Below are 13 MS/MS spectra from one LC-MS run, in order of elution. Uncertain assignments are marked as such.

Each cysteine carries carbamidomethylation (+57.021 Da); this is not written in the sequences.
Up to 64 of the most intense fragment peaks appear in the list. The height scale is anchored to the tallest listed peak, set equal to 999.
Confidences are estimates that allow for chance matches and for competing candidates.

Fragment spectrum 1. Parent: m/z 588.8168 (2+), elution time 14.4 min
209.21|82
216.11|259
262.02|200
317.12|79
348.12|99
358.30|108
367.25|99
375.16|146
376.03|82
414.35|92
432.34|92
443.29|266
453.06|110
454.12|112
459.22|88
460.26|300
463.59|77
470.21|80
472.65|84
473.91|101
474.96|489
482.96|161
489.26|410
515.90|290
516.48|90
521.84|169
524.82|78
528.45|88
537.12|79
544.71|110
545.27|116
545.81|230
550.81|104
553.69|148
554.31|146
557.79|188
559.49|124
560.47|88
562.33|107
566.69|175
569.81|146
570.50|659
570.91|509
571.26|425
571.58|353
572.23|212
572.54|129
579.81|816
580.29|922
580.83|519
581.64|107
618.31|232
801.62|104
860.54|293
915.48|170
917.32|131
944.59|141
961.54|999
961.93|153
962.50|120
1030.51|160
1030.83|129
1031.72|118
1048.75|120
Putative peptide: SKTNKELNDK
Match confidence: 99%
Not ruled out: -
Precursor error: +3.8 ppm
Backbone bonds with an ion: 7 of 9
Protein's organism: Arabidopsis thaliana
Order taken from the database: N4-K5, L7-N8
Peaks accounted for: 262.02 y2 +DK | 489.26 y4 +LN | 618.31 y5 +E | 860.54 y7 +NK | 961.54 y8 +T | 545.27 y9 2+ +K | 216.11 b2 +SK | 317.12 b3 +T | 915.48 b8 | 1030.51 b9 +D | 580.29 precursor-H2O 2+

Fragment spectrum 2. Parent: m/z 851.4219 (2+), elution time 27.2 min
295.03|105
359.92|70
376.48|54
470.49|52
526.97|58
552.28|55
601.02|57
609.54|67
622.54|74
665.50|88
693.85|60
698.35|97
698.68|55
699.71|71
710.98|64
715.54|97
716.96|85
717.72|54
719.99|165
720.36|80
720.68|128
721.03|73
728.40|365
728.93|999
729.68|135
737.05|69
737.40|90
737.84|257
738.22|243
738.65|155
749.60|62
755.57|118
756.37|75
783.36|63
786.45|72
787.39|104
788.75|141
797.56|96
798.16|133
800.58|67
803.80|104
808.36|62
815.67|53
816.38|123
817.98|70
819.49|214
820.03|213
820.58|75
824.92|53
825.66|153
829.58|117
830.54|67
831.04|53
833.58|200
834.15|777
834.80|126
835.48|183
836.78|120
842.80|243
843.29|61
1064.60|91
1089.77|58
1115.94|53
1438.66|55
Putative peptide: M[+15.9949]VPMNNSDVPQPTKK
Match confidence: 90%
Not ruled out: -
Precursor error: +3.9 ppm
Backbone bonds with an ion: 4 of 14
Order taken from the database: M1-V2, P3-D8, P10-P12, T13-K15
Peaks accounted for: 376.48 y3 +TKK | 698.35 y6 +PQP | 797.56 y7 +V | 728.40 y13 2+ | 1438.66 y13-NH3

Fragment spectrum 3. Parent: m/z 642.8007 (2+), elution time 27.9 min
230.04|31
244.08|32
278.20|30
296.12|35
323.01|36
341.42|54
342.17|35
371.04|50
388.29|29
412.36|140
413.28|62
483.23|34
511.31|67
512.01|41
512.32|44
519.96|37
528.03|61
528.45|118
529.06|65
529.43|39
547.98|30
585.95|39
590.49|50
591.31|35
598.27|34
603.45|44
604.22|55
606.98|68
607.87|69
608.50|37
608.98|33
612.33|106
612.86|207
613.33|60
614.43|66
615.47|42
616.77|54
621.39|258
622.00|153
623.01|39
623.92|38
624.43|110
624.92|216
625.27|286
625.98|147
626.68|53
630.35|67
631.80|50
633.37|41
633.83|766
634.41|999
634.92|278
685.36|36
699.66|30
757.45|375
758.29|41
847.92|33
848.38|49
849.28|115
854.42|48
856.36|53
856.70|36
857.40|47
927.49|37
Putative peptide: QTQAVDNSYMK
Match confidence: 99%
Not ruled out: -
Precursor error: +4.1 ppm
Backbone bonds with an ion: 3 of 10
Order taken from the database: Q1-Q3, A4-V5, D6-Y9, M10-K11
Peaks accounted for: 278.20 y2 +MK | 757.45 y6 | 927.49 y8 +AV | 624.43 y5-H2O | 412.36 b4-NH3 | 528.45 b5 or y4 | 625.27 b6-H2O or y5-NH3 | 633.83 precursor-H2O 2+ | 758.29 y6 iso1

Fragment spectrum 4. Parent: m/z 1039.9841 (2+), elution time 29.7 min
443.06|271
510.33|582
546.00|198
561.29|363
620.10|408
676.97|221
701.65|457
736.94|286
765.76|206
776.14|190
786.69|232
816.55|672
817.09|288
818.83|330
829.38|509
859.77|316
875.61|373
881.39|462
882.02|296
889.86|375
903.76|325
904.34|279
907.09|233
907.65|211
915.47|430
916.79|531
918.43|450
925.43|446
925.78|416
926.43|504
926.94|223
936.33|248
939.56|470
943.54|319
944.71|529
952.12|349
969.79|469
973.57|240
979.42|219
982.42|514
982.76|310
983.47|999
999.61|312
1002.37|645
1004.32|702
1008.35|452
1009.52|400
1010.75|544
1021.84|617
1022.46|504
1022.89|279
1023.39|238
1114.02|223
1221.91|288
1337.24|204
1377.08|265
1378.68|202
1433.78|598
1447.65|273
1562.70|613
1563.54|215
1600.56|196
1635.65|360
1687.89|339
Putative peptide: ASTEKEGDSMQVDSPAAVEK
Match confidence: 90%
Not ruled out: -
Precursor error: +3.0 ppm
Backbone bonds with an ion: 4 of 19
Order taken from the database: A1-E6, G7-Q11, S14-K20
Peaks accounted for: 701.65 y7 | 816.55 y8 +D | 915.47 y9 +V | 1433.78 y14 | 1378.68 b13 | 1447.65 b14-H2O | 1562.70 y15 or b15

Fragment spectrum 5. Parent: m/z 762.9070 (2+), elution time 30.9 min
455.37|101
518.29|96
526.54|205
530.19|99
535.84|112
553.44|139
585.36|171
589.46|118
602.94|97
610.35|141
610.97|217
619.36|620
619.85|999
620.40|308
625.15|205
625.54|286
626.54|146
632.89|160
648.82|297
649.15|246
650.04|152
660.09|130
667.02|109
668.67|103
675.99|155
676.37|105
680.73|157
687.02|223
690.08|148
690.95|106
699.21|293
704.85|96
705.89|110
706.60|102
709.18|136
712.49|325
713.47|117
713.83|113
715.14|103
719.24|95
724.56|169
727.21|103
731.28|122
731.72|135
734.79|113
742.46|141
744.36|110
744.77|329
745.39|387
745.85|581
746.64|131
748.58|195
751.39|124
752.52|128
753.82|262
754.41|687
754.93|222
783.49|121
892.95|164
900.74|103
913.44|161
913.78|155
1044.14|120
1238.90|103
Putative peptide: SSLPEVEASPPAGKR
Match confidence: 90%
Not ruled out: -
Precursor error: +3.3 ppm
Backbone bonds with an ion: 4 of 14
Order taken from the database: S1-L3, P4-E7, P10-R15
Peaks accounted for: 625.54 y6 | 712.49 y7 +S | 783.49 y8 +A | 619.36 y12 2+ | 742.46 b7 | 585.36 a6 | 675.99 y13 2+ or b14 2+ | 753.82 precursor-H2O 2+ | 626.54 y6 iso1 | 713.47 y7 iso1

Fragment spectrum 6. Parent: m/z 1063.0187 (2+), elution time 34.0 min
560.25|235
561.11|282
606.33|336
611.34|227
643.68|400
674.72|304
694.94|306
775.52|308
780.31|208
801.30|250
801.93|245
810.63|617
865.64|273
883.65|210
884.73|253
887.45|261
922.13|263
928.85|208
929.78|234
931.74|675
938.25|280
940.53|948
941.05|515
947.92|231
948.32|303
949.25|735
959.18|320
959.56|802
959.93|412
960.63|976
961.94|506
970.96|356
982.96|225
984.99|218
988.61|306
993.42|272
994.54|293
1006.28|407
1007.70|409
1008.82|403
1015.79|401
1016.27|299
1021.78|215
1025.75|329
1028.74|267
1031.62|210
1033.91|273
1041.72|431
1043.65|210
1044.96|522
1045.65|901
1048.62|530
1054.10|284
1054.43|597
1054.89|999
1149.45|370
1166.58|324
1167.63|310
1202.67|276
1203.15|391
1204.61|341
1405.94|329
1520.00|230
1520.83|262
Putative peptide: VFMEVDSDKDGKITGEQAR
Match confidence: 90%
Not ruled out: -
Precursor error: +3.3 ppm
Backbone bonds with an ion: 4 of 18
Order taken from the database: V1-V5, D6-D8, K9-D10, G11-T14, G15-R19
Peaks accounted for: 560.25 y5 | 959.56 y9 | 1202.67 y11 +KD | 1520.00 y14 +DSD | 606.33 b5 | 1166.58 b10 | 865.64 y16-H2O 2+ | 780.31 a7 | 1054.43 precursor-H2O 2+ | 1520.83 y14 iso1

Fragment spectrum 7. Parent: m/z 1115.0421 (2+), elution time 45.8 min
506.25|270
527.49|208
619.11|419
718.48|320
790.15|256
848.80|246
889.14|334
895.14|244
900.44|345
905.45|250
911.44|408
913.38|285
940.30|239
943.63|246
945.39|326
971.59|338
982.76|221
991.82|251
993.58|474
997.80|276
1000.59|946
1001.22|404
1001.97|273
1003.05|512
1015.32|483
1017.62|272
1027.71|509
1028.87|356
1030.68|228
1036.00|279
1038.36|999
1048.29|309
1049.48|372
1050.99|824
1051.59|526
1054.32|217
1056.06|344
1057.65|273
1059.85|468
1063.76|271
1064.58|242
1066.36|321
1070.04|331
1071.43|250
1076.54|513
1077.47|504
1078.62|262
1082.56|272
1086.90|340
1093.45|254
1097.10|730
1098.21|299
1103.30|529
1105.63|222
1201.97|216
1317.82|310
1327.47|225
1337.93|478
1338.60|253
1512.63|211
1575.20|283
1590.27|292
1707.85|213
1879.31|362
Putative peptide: [-17.0265]-QATTSEYKAYQEQVLSNSAK
Match confidence: 80%
Not ruled out: MSDTASRAAASSYSGIEGGVRR - 10%
Another sequence also explains some of the peaks.
Peaks accounted for (top candidate): 506.25 y5 | 619.11 y6 +L | 718.48 y7 +V | 1103.30 y10 +QEQ | 1059.85 y19 2+ | 945.39 b9-H2O | 1105.63 precursor-H2O 2+

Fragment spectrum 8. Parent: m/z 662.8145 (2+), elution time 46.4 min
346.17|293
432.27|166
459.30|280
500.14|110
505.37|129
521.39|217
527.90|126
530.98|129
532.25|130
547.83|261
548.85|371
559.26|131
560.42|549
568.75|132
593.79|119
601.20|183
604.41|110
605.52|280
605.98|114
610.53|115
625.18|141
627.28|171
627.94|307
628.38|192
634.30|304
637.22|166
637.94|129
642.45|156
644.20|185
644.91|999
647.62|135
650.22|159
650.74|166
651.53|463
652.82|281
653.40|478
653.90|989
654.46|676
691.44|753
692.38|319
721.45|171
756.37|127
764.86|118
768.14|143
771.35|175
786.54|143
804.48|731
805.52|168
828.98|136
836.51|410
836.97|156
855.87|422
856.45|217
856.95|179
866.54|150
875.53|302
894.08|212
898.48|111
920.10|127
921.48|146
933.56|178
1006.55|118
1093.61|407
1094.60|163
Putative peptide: CASMAIMTLNGR
Match confidence: 99%
Not ruled out: -
Precursor error: +3.5 ppm
Backbone bonds with an ion: 8 of 11
Order taken from the database: C1-A2, N10-R12
Peaks accounted for: 346.17 y3 +NGR | 459.30 y4 +L | 560.42 y5 +T | 691.44 y6 +M | 804.48 y7 +I | 875.53 y8 +A | 1006.55 y9 +M | 1093.61 y10 +S | 634.30 b6 | 866.54 b8 +MT | 432.27 b4-H2O | 653.90 precursor-H2O 2+ | 692.38 y6 iso1 | 805.52 y7 iso1 | 1094.60 y10 iso1

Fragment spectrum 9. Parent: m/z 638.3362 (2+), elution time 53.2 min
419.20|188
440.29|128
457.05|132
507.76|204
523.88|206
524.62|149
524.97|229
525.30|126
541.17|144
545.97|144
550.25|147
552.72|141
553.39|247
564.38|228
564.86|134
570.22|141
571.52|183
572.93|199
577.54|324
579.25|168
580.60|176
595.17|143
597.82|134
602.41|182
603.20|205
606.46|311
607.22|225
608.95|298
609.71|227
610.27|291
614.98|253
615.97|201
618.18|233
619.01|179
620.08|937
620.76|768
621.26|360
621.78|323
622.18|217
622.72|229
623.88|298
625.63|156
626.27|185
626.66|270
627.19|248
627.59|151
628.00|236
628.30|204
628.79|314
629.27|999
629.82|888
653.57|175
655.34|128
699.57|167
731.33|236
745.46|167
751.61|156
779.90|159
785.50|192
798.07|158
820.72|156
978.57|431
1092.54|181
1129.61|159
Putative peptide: LAIDLEAMGTGGK
Match confidence: 99%
Not ruled out: -
Precursor error: +3.0 ppm
Backbone bonds with an ion: 5 of 12
Order taken from the database: L1-I3, D4-E6, G9-G12
Peaks accounted for: 419.20 y5 | 550.25 y6 +M | 978.57 y10 | 655.34 b6 | 1129.61 b12 | 629.27 precursor-H2O 2+

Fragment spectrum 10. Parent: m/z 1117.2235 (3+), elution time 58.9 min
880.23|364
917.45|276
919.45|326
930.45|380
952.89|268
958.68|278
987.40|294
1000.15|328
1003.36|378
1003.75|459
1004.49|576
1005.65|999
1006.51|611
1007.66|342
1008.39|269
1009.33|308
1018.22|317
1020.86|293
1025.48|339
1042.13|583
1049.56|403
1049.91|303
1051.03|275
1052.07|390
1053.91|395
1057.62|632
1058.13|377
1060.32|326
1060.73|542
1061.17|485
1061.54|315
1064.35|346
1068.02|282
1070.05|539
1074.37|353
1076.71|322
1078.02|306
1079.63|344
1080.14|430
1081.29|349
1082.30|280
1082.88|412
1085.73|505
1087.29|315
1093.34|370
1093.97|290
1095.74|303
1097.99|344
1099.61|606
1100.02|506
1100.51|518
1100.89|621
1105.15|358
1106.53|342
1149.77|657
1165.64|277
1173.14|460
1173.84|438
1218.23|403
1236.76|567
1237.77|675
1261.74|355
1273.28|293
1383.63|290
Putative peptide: GKLEASPSFSLLNAQQSQQVSGSPSWWSQSK
Match confidence: 90%
Not ruled out: -
Precursor error: +3.3 ppm
Backbone bonds with an ion: 8 of 30
Order taken from the database: G1-F9, S10-L12, A14-S17, G22-S23, P24-K31
Peaks accounted for: 1005.65 y8 | 1149.77 y10 +GS | 1236.76 y11 +S | 1003.75 y18 2+ | 1060.73 y19 2+ +N | 917.45 b9 | 880.23 b17 2+ | 1008.39 b19 2+ +QQ | 1057.62 b20 2+ +V | 1006.51 y8 iso1

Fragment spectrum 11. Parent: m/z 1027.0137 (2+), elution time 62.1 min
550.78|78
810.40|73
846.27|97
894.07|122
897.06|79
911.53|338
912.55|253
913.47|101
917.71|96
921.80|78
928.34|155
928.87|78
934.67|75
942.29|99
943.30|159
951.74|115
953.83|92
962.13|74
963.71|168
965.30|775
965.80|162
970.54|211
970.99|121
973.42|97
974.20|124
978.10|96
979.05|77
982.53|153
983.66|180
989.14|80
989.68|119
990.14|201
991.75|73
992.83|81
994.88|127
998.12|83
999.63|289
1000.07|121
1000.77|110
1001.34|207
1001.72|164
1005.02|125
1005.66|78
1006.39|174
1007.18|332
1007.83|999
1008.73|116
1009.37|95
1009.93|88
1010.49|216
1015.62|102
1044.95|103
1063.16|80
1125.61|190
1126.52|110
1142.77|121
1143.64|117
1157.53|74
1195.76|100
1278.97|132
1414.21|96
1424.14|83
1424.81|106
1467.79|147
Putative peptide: SAVSEIVEIDVPASAGSYMK
Match confidence: 60%
Not ruled out: something unlisted - 40%
Peaks accounted for: 911.53 y9 | 1010.49 y10 +V | 1125.61 y11 +D | 983.66 y19 2+ | 928.34 b9 | 1142.77 b11 +DV | 912.55 y9 iso1 | 1126.52 y11 iso1

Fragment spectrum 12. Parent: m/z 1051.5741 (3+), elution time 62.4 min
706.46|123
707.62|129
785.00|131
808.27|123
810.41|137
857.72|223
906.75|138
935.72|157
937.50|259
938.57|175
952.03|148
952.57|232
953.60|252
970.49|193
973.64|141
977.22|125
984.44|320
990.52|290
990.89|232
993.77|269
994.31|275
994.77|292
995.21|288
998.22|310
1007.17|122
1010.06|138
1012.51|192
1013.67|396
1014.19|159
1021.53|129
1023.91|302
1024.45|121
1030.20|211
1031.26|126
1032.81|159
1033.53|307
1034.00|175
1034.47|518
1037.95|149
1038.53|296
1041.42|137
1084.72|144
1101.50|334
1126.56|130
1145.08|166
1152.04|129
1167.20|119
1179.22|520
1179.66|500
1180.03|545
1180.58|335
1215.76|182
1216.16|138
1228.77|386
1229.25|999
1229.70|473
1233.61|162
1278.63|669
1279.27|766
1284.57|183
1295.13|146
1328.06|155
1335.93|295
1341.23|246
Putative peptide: ALGDQLVVGVVSDEEIIANKGPPVTPLHER
Match confidence: 60%
Not ruled out: something unlisted - 40%
Peaks accounted for: 1101.50 y20 2+ | 1179.22 y22 2+ +GV | 1228.77 y23 2+ +V | 1278.63 y24 2+ +V | 952.57 b10

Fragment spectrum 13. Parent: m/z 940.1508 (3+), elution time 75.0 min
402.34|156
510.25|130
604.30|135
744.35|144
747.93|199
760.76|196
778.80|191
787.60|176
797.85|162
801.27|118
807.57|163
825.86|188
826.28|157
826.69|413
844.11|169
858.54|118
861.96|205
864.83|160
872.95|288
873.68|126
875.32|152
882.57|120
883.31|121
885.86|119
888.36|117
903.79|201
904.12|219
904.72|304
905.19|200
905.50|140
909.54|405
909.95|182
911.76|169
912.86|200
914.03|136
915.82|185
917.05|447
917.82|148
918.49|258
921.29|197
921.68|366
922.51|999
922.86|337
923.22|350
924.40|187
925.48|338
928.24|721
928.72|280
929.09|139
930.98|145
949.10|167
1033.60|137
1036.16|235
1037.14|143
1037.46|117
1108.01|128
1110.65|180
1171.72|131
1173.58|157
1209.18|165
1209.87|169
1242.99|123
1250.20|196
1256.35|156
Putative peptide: NTGNDGGGSGGVVTTVLSMLLTGGSAIGGLR
Match confidence: 60%
Not ruled out: something unlisted - 40%
Peaks accounted for: 402.34 y4 | 888.36 y10 | 923.22 y19 2+ | 1173.58 b14 | 909.54 b20 2+ | 1209.18 b27 2+ | 787.60 b18 2+ or y9

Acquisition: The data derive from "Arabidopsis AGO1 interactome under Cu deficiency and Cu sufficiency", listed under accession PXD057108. The origin of the sample is Arabidopsis thaliana. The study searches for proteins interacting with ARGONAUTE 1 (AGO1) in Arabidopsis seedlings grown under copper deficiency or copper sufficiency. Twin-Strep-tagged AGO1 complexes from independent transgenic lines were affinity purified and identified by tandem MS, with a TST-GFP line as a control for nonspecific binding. The sample: strain: Col-0; material: seedlings; time: 12 days growth; extract: Strep-Tactin affinity purification of TST-AGO1 complexes. The digestion used trypsin. Measured on Orbitrap Fusion (CID). The fragment scans are low resolution (about ±0.5 m/z).